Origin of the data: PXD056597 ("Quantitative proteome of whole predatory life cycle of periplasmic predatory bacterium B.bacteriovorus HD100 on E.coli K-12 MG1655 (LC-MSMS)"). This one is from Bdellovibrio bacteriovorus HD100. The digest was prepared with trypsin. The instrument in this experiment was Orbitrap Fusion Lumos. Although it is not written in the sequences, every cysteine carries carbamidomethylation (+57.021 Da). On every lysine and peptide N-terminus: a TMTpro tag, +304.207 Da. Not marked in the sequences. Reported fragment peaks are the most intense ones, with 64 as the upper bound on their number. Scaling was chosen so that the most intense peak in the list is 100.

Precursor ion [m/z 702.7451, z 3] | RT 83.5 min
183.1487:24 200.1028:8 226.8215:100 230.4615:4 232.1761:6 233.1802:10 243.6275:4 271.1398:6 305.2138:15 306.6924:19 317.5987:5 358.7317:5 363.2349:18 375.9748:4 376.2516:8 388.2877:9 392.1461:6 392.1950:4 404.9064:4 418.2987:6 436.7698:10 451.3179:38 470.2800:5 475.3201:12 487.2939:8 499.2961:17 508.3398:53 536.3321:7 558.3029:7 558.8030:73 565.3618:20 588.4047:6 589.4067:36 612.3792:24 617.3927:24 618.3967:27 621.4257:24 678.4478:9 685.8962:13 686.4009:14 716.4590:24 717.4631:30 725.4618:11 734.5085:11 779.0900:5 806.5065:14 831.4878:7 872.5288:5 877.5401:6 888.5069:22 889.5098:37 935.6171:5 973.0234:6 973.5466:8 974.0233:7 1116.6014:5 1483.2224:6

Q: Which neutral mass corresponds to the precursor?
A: 2105.213 Da, calculated as (m/z − 1.00728) × 3.

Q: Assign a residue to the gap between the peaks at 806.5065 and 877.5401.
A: Observed 71.0336, residue mass 71.0371, matched to alanine (A).

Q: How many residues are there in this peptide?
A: Length: 14 residues.

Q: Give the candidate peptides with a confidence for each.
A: GHLIFEDIAGAINK (firm, 99%)

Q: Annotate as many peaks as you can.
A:
200.1028 AGA internal
305.2138 tag ion
306.6924 b3++
363.2349 b4++
392.1461 FED internal
436.7698 b5++
451.3179 y1
499.2961 b2
558.8030 b7++
565.3618 y2
612.3792 b3
678.4478 y3
725.4618 b4
806.5065 y5
872.5288 b5
877.5401 y6
1116.6014 b7

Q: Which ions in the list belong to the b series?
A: b2, b3, b4, b5 and b7.